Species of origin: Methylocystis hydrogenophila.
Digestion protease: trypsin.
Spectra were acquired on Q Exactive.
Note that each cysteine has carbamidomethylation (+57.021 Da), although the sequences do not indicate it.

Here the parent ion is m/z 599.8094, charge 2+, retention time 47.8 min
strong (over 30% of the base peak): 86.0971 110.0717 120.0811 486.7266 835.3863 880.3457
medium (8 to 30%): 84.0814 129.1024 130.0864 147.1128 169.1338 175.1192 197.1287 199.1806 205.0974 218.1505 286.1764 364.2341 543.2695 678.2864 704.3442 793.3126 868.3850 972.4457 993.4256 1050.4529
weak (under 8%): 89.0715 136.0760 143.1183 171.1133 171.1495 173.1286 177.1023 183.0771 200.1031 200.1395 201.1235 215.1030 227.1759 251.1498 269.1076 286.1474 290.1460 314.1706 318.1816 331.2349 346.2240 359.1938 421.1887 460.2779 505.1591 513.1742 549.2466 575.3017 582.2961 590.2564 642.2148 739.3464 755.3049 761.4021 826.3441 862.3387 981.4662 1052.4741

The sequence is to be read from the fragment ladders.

The neutral mass calculated from the precursor m/z 599.8094 and charge 2+ is 1197.604 Da.

Here is the y series, read from the C-terminus and starting from water plus a proton (19.018):
y1 147.1128: +128.0950 = K
y2 218.1505: +71.0377 = A
y3 331.2349: +113.0844 = L/I
y4 460.2779: +129.0430 = E
y5 575.3017: +115.0238 = D
y6 704.3442: +129.0425 = E
y7 835.3863: +131.0421 = M
y8 972.4457: +137.0594 = H
Step from the final y ion to the whole peptide (MH+): 226.17 = a gap consistent with L/I + L/I

Here is the b series, read from the N-terminus and starting from a proton (1.007):
b2 227.1759: +226.1686 = a gap consistent with L/I + L/I
b3 364.2341: +137.0582 = H
b? 739.3464: +375.1123 = a gap, left open
b? 868.3850: +129.0386 = E
b? 981.4662: +113.0812 = L/I
The whole peptide (MH+ - H2O) lies 199.13 above the last b ion, matching a mass that would fit A + K

These steps get as far as <gap 226.1686>HMEDELAK, leaving the gaps open. Any L could be I.

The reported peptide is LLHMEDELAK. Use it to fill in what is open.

Gap 226.1686 -> LL (226.168)
The peptide's calculated mass is 1197.606 Da.

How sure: high, 99%
Fragment matches:
84.0814	imm. K-NH3
86.0971	imm. L/I
110.0717	imm. H
129.1024	y1-H2O
130.0864	y1-NH3
147.1128	y1
199.1806	a2
200.1395	y2-H2O
201.1235	y2-NH3
218.1505	y2
227.1759	b2
251.1498	internal-LH
269.1076	internal-HM
314.1706	internal-ELA
331.2349	y3
346.2240	b3-H2O
364.2341	b3
460.2779	y4
486.7266	y8++
505.1591	internal-MEDE
513.1742	internal-HMED
543.2695	y9++
575.3017	y5
704.3442	y6
739.3464	b6
835.3863	y7
868.3850	b7
972.4457	y8
981.4662	b8
Looks chimeric with: FGLSDEQMDR [z=2] - y1 175.1192, b2 205.0974, y2 290.1460, b3 318.1816, y3 421.1887, y4 549.2466, y5 678.2864, y6 793.3126, y7 880.3457, y8 993.4256, y9 1050.4529